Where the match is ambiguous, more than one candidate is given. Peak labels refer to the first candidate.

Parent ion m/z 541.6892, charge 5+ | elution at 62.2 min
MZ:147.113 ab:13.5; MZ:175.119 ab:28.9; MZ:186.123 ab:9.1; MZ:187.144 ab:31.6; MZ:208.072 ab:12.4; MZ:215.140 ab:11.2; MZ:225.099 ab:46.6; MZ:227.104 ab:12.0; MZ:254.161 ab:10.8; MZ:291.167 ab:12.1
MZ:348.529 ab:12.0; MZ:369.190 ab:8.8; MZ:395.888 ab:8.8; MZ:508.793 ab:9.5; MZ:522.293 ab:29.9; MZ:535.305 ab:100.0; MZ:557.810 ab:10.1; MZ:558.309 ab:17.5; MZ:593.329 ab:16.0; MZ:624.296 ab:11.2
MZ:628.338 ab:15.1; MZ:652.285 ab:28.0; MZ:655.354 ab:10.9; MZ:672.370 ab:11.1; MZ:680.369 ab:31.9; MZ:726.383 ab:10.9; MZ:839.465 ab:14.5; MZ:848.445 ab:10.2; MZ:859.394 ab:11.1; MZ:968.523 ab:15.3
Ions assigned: 147.113 is y1 +K | 291.167 is y3 +SG | 535.305 is y10^2+ | 225.099 is b2 +SH | 522.293 is b9^2+ | 348.529 is b9^3+ | 557.810 is b10^2+ +A | 593.329 is b11^2+ +A | 395.888 is b11^3+ | 186.123 is y2-H2O | 254.161 is int(PR) | 369.190 is int(DPR) | 680.369 is int(PRPTVE)
Suggested sequence: SHIEIIRGHAAFTSDPRPTVEVSGK (prob. 0.90)
Precursor mass error: +0.1 ppm; Intensity explained: 54%; Bond coverage: 7 of 24; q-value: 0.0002

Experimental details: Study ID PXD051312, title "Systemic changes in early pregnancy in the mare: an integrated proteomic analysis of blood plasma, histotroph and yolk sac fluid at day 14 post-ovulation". Sampled organism(s): Equus caballus. Cleaved with trypsin. Fragmentation: HCD.